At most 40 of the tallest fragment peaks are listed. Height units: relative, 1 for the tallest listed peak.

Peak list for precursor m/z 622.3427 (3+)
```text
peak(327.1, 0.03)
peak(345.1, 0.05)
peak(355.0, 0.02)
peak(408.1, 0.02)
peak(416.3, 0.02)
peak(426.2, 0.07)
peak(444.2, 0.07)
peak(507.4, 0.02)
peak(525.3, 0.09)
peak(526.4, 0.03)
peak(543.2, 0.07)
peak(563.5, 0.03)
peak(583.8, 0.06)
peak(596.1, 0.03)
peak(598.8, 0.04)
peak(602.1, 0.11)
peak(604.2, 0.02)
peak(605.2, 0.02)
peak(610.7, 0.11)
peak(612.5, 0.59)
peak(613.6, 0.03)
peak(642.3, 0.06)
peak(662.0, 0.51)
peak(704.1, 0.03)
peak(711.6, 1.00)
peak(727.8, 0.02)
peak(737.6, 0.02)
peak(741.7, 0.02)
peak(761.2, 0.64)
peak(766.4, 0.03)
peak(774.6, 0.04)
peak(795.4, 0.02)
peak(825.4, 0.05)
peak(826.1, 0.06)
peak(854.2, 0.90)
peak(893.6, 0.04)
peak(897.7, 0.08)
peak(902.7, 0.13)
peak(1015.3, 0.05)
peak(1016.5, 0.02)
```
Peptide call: ASGEVVVGDATLGAIHIQK
Probability: 0.99
PTMs: none; Precursor error: +0.5 ppm; Matched intensity: 82%; Backbone bonds with an ion: 10 of 18
Identified fragments: b4-H2O = 327.1 | b4 = 345.1 | b5-H2O = 426.2 | b5 = 444.2 | y4 = 525.3 | b6 = 543.2 | y11(2+) = 583.8 | y12(2+) = 612.5 | b7 = 642.3 | y13(2+) = 662.0 | y14(2+) = 711.6 | y15(2+) = 761.2 | y7 = 766.4 | y16(2+) = 825.4 | y17(2+) = 854.2 | y18(2+) = 897.7

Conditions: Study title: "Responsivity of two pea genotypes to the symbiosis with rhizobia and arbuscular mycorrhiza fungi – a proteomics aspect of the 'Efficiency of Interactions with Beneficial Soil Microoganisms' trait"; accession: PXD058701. Derived from Lathyrus oleraceus. Sample details: strain: k-3358 (low responsive); material: root; treatment: Rhizobium leguminosarum bv. viciae RCAM 1026 + arbuscular mycorrhizal fungi; time: 4 weeks growth; medium: non-sterile soil. The digesting enzyme was trypsin. MS2 spectra: CID, acquired on LTQ Orbitrap. MS2 resolution: low (0.5 m/z tolerance).